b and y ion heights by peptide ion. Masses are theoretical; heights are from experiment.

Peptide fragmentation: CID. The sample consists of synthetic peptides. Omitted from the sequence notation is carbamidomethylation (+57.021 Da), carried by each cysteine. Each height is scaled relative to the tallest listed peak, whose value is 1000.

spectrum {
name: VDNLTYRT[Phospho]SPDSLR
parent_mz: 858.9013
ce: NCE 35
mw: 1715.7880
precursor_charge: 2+
329.146 20 <b3>
375.235 330 <y3>
442.230 30 <b4>
490.262 10 <y4>
543.277 20 <b5>
565.748 10 <b9^2>
587.315 170 <y5>
614.274 20 <b10^2>
638.290 80 <y10^2>
671.787 60 <b11^2>
674.347 470 <y6>
694.832 130 <y11^2>
751.854 1000 <y12^2>
809.367 70 <y13^2>
862.442 20 <b7>
1011.462 10 <y8>
1043.456 80 <b8>
1130.488 20 <b9>
1174.525 30 <y9>
1227.541 30 <b10>
1275.573 20 <y10>
1342.568 190 <b11>
1542.684 30 <b13>
}

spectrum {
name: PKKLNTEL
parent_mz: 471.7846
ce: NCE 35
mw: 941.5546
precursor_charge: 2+
226.155 100 <b2>
261.145 10 <y2>
341.716 30 <b6^2>
354.250 40 <b3>
362.192 40 <y3>
406.237 1000 <b7^2>
423.258 40 <y7^2>
467.334 10 <b4>
581.377 60 <b5>
589.319 20 <y5>
682.425 70 <b6>
717.414 240 <y6>
811.467 50 <b7>
845.509 60 <y7>
}

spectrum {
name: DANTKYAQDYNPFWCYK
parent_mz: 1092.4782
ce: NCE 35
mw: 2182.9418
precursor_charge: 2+
310.176 20 <y2>
402.162 130 <b4>
470.207 250 <y3>
530.257 60 <b5>
646.774 10 <y9^2>
656.286 240 <y4>
691.305 10 <b12^2>
693.320 270 <b6>
746.322 40 <y11^2>
764.357 130 <b7>
764.839 50 <b13^2>
803.354 60 <y5>
857.878 30 <b14^2>
892.416 320 <b8>
900.407 1000 <y6>
937.894 30 <b15^2>
942.425 220 <y14^2>
999.446 180 <y15^2>
1007.443 460 <b9>
1014.450 340 <y7>
1019.425 30 <b16^2>
1034.965 700 <y16^2>
1170.506 140 <b10>
1177.514 710 <y8>
1284.549 360 <b11>
1292.541 400 <y9>
1381.602 20 <b12>
1420.599 250 <y10>
1491.636 580 <y11>
1528.670 110 <b13>
1654.699 580 <y12>
1714.750 100 <b14>
1782.794 30 <y13>
1874.780 40 <b15>
}

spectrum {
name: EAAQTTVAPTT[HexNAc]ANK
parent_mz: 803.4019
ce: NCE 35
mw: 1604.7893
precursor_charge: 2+
332.193 10 <y3>
400.183 20 <b4>
501.230 30 <b5>
602.278 70 <b6>
603.814 10 <y10^2>
701.346 1000 <b7>
703.362 80 <y12^2>
737.368 20 <y5>
738.881 30 <y13^2>
772.384 160 <b8>
834.420 240 <y6>
905.457 410 <y7>
1004.526 120 <y8>
1105.573 50 <y9>
1206.621 40 <y10>
}

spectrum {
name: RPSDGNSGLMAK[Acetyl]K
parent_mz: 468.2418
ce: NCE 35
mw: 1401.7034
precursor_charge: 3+
147.113 50 <y1>
171.100 10 <b3^2>
260.152 140 <y4^2>
314.146 20 <b6^2>
317.218 120 <y2>
341.193 10 <b3>
345.204 80 <y6^2>
357.662 170 <b7^2>
386.173 160 <b8^2>
388.255 430 <y3>
388.720 190 <y7^2>
442.715 660 <b9^2>
445.742 20 <y8^2>
456.220 300 <b4>
508.235 400 <b10^2>
513.242 20 <b5>
519.296 710 <y4>
531.766 40 <y10^2>
543.753 190 <b11^2>
575.282 60 <y11^2>
623.808 1000 <y12^2>
627.284 70 <b6>
628.806 310 <b12^2>
632.380 120 <y5>
689.401 110 <y6>
714.317 40 <b7>
771.338 130 <b8>
776.433 10 <y7>
884.422 80 <b9>
}

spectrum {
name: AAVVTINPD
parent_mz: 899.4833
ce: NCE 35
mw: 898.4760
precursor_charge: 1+
341.218 50 <b4>
345.140 20 <y3>
442.266 70 <b5>
555.350 350 <b6>
559.272 140 <y5>
658.341 130 <y6>
669.393 1000 <b7>
757.409 110 <y7>
766.446 570 <b8>
828.446 70 <y8>
}

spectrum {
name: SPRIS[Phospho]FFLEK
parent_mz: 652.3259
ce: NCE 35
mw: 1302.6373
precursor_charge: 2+
276.155 390 <y2>
311.141 20 <b5^2>
341.193 230 <b3>
342.192 70 <y5^2>
389.239 950 <y3>
425.691 80 <y6^2>
454.277 400 <b4>
458.210 20 <b7^2>
482.233 80 <y7^2>
536.308 260 <y4>
560.284 1000 <y8^2>
579.273 120 <b9^2>
608.810 290 <y9^2>
621.276 250 <b5>
683.376 580 <y5>
768.344 50 <b6>
850.375 370 <y6>
915.412 200 <b7>
963.459 90 <y7>
1028.496 290 <b8>
1157.539 340 <b9>
}

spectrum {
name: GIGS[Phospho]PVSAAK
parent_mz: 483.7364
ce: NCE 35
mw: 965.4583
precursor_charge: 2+
147.113 20 <y1>
171.113 180 <b2>
218.150 40 <y2>
228.134 40 <b3>
286.674 10 <y6^2>
289.187 50 <y3>
376.219 160 <y4>
395.133 70 <b4>
398.684 150 <y8^2>
455.226 100 <y9^2>
475.287 200 <y5>
572.340 430 <y6>
591.254 50 <b6>
678.286 10 <b7>
739.339 80 <y7>
796.360 1000 <y8>
820.360 50 <b9>
}

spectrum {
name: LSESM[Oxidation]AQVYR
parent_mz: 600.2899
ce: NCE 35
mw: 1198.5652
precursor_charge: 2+
175.119 83 <y1>
201.123 83 <b2>
330.166 60 <b3>
338.182 1000 <y2>
392.195 24 <y6^2>
417.198 119 <b4>
435.711 107 <y7^2>
437.251 798 <y3>
500.232 262 <y8^2>
543.748 417 <y9^2>
564.233 179 <b5>
565.309 560 <y4>
635.271 107 <b6>
636.346 762 <y5>
763.329 238 <b7>
783.382 333 <y6>
862.398 357 <b8>
870.414 845 <y7>
999.456 405 <y8>
1025.461 179 <b9>
1086.488 143 <y9>
}

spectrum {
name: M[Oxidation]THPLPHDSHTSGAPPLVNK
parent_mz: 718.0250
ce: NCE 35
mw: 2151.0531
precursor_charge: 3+
242.105 10 <b4^2>
249.090 20 <b2>
261.156 150 <y2>
334.211 10 <y6^2>
347.173 20 <b6^2>
360.224 60 <y3>
369.729 20 <y7^2>
386.149 230 <b3>
398.240 10 <y8^2>
415.703 30 <b7^2>
441.756 30 <y9^2>
473.308 50 <y4>
483.202 30 <b4>
492.280 10 <y10^2>
516.732 40 <b9^2>
560.809 140 <y11^2>
570.361 120 <y5>
585.261 230 <b10^2>
596.286 170 <b5>
604.325 460 <y12^2>
635.785 690 <b11^2>
661.839 90 <y13^2>
667.414 550 <y6>
679.301 140 <b12^2>
693.339 110 <b6>
707.812 90 <b13^2>
730.368 40 <y14^2>
738.451 50 <y7>
743.331 480 <b14^2>
778.894 500 <y15^2>
791.857 40 <b15^2>
795.472 200 <y8>
830.398 80 <b7>
835.436 60 <y16^2>
840.383 50 <b16^2>
882.504 480 <y9>
883.963 1000 <y17^2>
896.925 210 <b17^2>
945.425 580 <b8>
946.460 520 <b18^2>
952.492 60 <y18^2>
983.552 440 <y10>
1003.016 50 <y19^2>
1003.481 280 <b19^2>
1032.457 50 <b9>
1120.611 20 <y11>
1169.516 30 <b10>
1207.643 30 <y12>
1270.563 20 <b11>
1322.670 30 <y13>
1485.654 100 <b14>
}